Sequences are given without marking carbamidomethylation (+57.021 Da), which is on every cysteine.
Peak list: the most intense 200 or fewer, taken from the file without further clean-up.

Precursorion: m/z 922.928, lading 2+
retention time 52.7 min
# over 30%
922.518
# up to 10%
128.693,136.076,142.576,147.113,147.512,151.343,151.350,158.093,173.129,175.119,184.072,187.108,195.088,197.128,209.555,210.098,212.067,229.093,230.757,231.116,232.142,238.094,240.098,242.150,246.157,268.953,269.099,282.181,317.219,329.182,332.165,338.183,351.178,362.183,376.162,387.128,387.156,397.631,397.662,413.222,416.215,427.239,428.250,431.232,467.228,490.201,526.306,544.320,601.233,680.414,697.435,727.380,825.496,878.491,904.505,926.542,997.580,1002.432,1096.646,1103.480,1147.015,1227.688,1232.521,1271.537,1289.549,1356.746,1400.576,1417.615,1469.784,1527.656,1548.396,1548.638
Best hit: VSLQQGETCDFIEYR (prob. 0.99)
PTMs: only the fixed ones; Calculated mass: 1843.8411 Da; Observed mass: 1843.841 Da
Peak assignments: {"136.076": "immonium Y", "158.093": "y1-NH3", "175.119": "y1", "187.108": "b2", "282.181": "b3-H2O", "329.182": "int SLQ", "338.183": "y2", "428.250": "b4", "467.228": "y3", "727.380": "y5", "1002.432": "y7", "1103.480": "y8", "1232.521": "y9", "1271.537": "y10-H2O", "1289.549": "y10", "1400.576": "y11-NH3", "1417.615": "y11", "1527.656": "y12-H2O"}
Apparently also in the isolation window: NNFNQMVATQPQLIAR [z=2] - b2 229.093, y2 246.157, b3 376.162, y6 697.435, y7 825.496, y8 926.542, y9 997.580, y10 1096.646, y11 1227.688, y13 1469.784

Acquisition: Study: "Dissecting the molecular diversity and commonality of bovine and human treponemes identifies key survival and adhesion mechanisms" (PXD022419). Sample details: organism: Treponema phagedenis; material: cell pellet. The proteins underwent trypsin digestion. Spectra were acquired on Q Exactive.